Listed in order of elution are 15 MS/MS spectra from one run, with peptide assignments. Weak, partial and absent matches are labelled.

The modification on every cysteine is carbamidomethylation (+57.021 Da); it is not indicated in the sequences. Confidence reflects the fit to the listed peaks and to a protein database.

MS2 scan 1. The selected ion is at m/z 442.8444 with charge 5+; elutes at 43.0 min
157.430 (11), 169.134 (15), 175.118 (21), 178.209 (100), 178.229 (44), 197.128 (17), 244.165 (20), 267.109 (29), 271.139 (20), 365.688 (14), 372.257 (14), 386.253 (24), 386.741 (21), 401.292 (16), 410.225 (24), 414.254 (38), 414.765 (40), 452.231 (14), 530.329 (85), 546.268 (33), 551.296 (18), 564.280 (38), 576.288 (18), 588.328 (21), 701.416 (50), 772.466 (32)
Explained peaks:
  244.165 y2
  372.257 y3
  588.328 y5
  701.416 y6
  267.109 b2
  564.280 b5
  546.268 b5-18
Match: EHPTVVPSHK(+114.04)SPVLDTKPK, 90%

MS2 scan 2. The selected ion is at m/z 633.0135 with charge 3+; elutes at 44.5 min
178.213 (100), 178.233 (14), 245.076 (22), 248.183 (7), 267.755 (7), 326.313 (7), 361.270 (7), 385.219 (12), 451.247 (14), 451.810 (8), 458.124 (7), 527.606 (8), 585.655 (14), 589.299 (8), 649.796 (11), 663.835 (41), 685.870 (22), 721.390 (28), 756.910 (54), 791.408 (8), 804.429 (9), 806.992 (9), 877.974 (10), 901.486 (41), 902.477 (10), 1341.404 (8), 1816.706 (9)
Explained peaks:
  685.870 y13^2
  721.390 y14^2
  756.910 y15^2
  877.974 y16^2
  585.655 y16^3
  385.219 b3
Match: AAK(+114.04)AAGARPLTSPESLSR, 60%; else anything else, 40%

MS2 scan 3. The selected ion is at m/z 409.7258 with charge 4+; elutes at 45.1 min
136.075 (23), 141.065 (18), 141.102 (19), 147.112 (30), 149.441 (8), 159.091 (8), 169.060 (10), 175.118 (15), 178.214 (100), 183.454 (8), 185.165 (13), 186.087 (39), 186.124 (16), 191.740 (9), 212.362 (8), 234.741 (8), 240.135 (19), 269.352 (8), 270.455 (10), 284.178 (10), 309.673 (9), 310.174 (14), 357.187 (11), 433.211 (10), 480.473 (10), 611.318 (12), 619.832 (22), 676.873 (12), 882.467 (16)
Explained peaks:
  147.112 y1
  619.832 y9^2
  186.087 b2
  882.467 b7
  611.318 y9-17^2
  169.060 b2-17
Match: ANVINK(+114.04)QEHDIIK, 90%

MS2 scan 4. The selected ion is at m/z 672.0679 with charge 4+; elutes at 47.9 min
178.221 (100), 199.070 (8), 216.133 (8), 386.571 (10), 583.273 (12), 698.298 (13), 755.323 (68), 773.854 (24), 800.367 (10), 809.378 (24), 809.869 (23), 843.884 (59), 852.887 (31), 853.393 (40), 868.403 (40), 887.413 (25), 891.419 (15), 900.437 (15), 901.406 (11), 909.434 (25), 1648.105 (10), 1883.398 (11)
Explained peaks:
  583.273 y5
  698.298 y6
  755.323 y7
  868.403 y8
  901.406 y17^2
  216.133 b2
  773.854 b13^2
  809.378 b14^2
  852.887 b15^2
  909.434 b16^2
  800.367 b14-18^2
  843.884 b15-18^2
  900.437 b16-18^2
  853.393 b15^2 13C
Match: SKTSK(+114.04)THTDTESEASILGDSGEYK, 70%; else SK(+114.04)TSKTHTDTESEASILGDSGEYK, 15%
These differ only in where the modification sits.

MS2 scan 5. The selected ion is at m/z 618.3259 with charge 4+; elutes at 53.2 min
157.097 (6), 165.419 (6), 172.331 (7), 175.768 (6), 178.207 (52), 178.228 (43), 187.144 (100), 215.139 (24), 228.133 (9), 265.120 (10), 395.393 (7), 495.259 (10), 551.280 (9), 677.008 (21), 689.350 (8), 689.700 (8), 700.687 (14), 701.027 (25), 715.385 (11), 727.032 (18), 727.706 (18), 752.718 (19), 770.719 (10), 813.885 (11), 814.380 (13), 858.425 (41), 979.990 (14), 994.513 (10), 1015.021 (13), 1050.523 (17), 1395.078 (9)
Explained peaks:
  495.259 y4
  994.513 y9
  858.425 y15^2
  1015.021 y17^2
  677.008 y17^3
  1050.523 y18^2
  700.687 y18^3
  752.718 y20^3
  215.139 b2
  979.990 b18-17^2
  187.144 a2
  157.097 int. GV
  228.133 int. GVA
  701.027 y18^3 13C
Match: TIGVAAK(+114.04)NQQITHANNTVSNFK, 90%

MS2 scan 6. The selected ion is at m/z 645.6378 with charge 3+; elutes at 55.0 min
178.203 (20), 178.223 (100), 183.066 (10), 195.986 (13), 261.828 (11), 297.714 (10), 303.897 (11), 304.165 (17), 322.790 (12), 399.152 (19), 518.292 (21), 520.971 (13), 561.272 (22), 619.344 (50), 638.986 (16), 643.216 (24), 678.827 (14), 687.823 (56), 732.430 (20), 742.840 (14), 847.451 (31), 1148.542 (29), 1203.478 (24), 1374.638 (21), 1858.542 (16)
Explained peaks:
  518.292 y3
  619.344 y4
  732.430 y5
  847.451 y6
  1148.542 y9
  1374.638 y11
  687.823 y11^2
  304.165 b3
  561.272 b5
  1203.478 b11
  742.840 y12-18^2
  399.152 int. PEGD
  643.216 int. PEGDED
Match: FGVEQPEGDEDLTK(+114.04)EK, 90%

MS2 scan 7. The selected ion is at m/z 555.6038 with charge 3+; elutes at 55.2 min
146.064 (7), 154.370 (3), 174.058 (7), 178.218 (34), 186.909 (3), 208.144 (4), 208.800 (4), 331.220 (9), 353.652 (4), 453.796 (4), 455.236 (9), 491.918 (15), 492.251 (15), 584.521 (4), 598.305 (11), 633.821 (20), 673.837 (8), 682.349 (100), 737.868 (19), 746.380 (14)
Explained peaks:
  331.220 y2
  598.305 y8^2
  633.821 y9^2
  682.349 y10^2
  455.236 y10^3
  746.380 y11^2
  174.058 b1
  673.837 y10-17^2
  737.868 y11-17^2
  146.064 a1
Match: (+42.01)-MQPASAK(+114.04)WYDRR, 90%

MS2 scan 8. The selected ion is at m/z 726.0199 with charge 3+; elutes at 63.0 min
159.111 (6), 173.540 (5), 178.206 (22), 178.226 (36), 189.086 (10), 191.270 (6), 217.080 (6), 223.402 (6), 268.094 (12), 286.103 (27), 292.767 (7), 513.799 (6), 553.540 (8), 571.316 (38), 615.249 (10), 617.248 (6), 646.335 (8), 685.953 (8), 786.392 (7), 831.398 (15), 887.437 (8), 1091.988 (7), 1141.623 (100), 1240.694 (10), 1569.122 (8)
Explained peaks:
  646.335 y5
  1141.623 y9
  571.316 y9^2
  1240.694 y10
  887.437 y15^2
  217.080 b2
  286.103 b3-18
  189.086 a2
Match: DTSVEGSEMVPGK(+114.04)VELQEK, 80%; else DTSVEGSEMVPGKVELQEK(+114.04), 10%
These differ only in where the modification sits.

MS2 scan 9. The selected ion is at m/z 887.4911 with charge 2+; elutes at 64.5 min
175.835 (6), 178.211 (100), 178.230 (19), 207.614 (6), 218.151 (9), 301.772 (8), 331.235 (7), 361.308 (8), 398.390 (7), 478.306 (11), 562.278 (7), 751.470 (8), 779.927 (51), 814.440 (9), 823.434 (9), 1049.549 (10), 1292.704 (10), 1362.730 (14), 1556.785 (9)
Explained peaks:
  218.151 y2
  331.235 y3
  478.306 y4
  1049.549 y9
  1362.730 y11
  779.927 y13^2
  823.434 y14^2
  814.440 b14^2
Match: KSPVAK(+114.04)DVDLEFLAK, 98%

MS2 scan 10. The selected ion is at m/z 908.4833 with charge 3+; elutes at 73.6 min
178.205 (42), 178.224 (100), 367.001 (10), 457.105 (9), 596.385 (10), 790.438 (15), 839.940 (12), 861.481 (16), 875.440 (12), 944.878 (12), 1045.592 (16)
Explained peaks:
  790.438 y7
  861.481 y8
  1045.592 y10
  839.940 b17^2
  875.440 b18^2
Match: KVEHEISEGNVATAAAAALASAATK(+114.04)AK, 55%; else KVEHEISEGNVATAAAAALASAATKAK(+114.04), 5%; else anything else, 40%
These differ only in where the modification sits.

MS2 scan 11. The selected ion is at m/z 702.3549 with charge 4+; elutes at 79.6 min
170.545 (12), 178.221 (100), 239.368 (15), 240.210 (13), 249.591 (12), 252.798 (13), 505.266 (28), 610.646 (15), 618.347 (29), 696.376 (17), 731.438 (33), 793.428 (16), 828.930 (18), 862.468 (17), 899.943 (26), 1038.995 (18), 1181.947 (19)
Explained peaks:
  505.266 y5
  618.347 y6
  731.438 y7
  862.468 y8
Match: VVQSSK(+114.04)AFSHPSNWAGFMLIGSDVK, 60%; else anything else, 40%

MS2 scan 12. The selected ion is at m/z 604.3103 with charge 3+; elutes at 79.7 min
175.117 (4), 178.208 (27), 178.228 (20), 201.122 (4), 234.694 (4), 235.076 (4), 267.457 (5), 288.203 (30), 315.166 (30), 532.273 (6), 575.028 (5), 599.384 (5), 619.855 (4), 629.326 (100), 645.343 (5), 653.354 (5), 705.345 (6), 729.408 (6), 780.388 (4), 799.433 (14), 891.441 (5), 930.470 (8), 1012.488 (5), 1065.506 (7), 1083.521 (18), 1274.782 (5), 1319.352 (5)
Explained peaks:
  175.117 y1
  288.203 y2
  532.273 y4
  629.326 y5
  315.166 y5^2
  799.433 y7
  930.470 y8
  1012.488 b8
  1083.521 b9
  1065.506 b9-18
  201.122 int. VT
Match: GSFFK(+114.04)VTMAVPEDLR, 99%

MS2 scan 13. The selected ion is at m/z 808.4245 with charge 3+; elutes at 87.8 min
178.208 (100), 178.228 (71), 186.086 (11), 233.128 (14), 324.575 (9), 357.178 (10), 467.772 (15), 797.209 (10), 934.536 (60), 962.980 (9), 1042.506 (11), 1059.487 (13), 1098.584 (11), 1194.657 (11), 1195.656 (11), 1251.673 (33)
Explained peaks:
  934.536 y7
  467.772 y7^2
  1194.657 y9
  1251.673 y10
  186.086 b2
  357.178 int. LDQ
  1195.656 y9 13C
Match: ANLQELDQFLGPYPYATLK(+114.04)K, 55%; else ANLQELDQFLGPYPYATLKK(+114.04), 5%; else anything else, 40%
These differ only in where the modification sits.

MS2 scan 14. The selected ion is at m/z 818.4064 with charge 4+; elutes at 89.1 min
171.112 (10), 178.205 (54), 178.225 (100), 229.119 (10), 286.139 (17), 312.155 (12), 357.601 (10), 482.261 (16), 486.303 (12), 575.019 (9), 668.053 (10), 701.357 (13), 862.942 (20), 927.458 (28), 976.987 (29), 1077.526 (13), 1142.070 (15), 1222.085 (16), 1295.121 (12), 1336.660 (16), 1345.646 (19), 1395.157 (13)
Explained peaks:
  486.303 y4
  1336.660 y10
  862.942 y14^2
  927.458 y15^2
  976.987 y16^2
  1295.121 y21^2
  1345.646 y22^2
  1395.157 y23^2
  171.112 b2
  286.139 b3
  482.261 b5
  229.119 int. VE
  312.155 int. DPV
Match: VADPVVTFCETVVETSSLK(+114.04)CFAETPNKK, 85%; else VADPVVTFCETVVETSSLKCFAETPNK(+114.04)K, 5%
These differ only in where the modification sits.

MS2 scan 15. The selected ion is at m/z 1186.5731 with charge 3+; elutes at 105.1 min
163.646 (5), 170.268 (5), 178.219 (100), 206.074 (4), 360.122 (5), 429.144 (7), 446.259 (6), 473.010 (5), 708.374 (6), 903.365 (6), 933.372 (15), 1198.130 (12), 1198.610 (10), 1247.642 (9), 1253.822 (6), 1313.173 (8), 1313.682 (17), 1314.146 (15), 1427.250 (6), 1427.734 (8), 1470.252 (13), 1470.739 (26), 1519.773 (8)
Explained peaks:
  446.259 y4
  1198.130 y20^2
  1247.642 y21^2
  1313.173 y22^2
  1470.252 y25^2
  1519.773 y26^2
  360.122 b3
  933.372 b8
  1313.682 y22^2 13C
Match: (+42.01)-MEGCVSNLMVCNLAYSGK(+114.04)LEELKESILADK, 30%; else (+42.01)-MEGCVSNLMVCNLAYSGKLEELK(+114.04)ESILADK, 30%; else anything else, 40%
These differ only in where the modification sits.

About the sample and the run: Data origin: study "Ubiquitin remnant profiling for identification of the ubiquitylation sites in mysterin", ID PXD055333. The origin of the sample is Homo sapiens. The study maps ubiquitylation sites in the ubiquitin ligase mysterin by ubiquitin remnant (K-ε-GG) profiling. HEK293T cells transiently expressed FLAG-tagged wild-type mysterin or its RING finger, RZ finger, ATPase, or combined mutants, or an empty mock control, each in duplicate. HEK293T lysates trypsin-digested; K-ε-GG ubiquitin remnant peptides enriched (PTMScan kit); EASY-nLC 1200 C18 120-min gradient; Orbitrap Fusion Lumos DDA, HCD 30%. Cleaved with trypsin. Fragmentation: HCD; instrument: Orbitrap Fusion Lumos.